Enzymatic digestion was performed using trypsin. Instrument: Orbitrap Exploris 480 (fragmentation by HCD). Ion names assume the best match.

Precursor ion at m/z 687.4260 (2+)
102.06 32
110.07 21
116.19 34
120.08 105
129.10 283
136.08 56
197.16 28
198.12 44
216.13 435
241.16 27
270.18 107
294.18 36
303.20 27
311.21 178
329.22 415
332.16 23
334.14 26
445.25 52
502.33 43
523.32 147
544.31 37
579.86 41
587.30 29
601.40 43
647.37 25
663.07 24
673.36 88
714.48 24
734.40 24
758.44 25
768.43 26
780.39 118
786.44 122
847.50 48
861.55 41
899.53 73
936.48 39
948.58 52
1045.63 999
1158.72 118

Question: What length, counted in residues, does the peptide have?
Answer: The peptide is 12 residues long.

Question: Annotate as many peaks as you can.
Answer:
- 102.06: immonium E
- 120.08: immonium F
- 129.10: y1-H2O
- 198.12: b2-H2O
- 216.13: b2
- 311.21: b3-H2O
- 329.22: b3
- 332.16: internal PSF
- 445.25: internal IPSF
- 502.33: y4
- 523.32: y9++
- 544.31: internal PSFIV
- 579.86: y10++
- 601.40: y5
- 673.36: internal PSFIVE
- 714.48: y6
- 861.55: y7
- 948.58: y8
- 1045.63: y9
- 1158.72: y10

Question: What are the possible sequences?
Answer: {"SKIPSFIVELLK": 0.99}

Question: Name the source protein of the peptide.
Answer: Flagella accessory protein D (flaD, Q6LWN9, Methanococcus maripaludis), residues 31 to 42.

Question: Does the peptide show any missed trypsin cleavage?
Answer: Yes; the enzyme missed 1, after K2.

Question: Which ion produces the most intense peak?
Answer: Ion y9 is the peak at m/z 1045.63: the last 9 residues (PSFIVELLK), charge 1+.

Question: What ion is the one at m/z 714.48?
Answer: The ion at m/z 714.48 is y6, corresponding to the last 6 residues (IVELLK), charge 1+.